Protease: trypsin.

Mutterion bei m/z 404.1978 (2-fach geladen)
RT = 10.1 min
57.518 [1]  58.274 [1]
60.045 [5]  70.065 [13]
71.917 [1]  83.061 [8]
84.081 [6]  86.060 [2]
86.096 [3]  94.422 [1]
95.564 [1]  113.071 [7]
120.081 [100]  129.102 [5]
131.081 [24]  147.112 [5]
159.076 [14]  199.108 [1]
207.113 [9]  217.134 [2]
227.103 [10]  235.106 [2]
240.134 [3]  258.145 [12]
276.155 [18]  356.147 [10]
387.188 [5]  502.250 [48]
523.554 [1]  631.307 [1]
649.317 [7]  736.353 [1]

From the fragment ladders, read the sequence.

Charge 2+ and m/z 404.1978 put the neutral mass of the precursor at 806.381 Da.

The y series goes from the C-terminus, and its starting value is water plus a proton (19.018):
y1 147.112: +128.094 = K
y2 276.155: +129.043 = E
y4 502.250: +226.095 = a gap consistent with E + P
y5 649.317: +147.067 = F
y6 736.353: +87.036 = S
Gap between the last y ion and the whole peptide (MH+): 71.04 = A

So far the sequence reads ASF[gap 226.095]EK, with masses in place of the unread parts.

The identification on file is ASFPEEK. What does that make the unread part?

- PE: calculated 226.095, observed 226.095
Peptide mass: 806.381 Da (calculated).

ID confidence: almost certain, 99%
Identified fragments: imm(S) 60.045, imm(P) 70.065, imm(K-17) 84.081, imm(F) 120.081, y1-18 129.102, a2 131.081, y1 147.112, b2 159.076, int. PE-28 199.108, int. SF-28 207.113, int. PE 227.103, int. SF 235.106, y2-18 258.145, y2 276.155, int. PEE 356.147, y3-18 387.188, y4 502.250, y5-18 631.307, y5 649.317, y6 736.353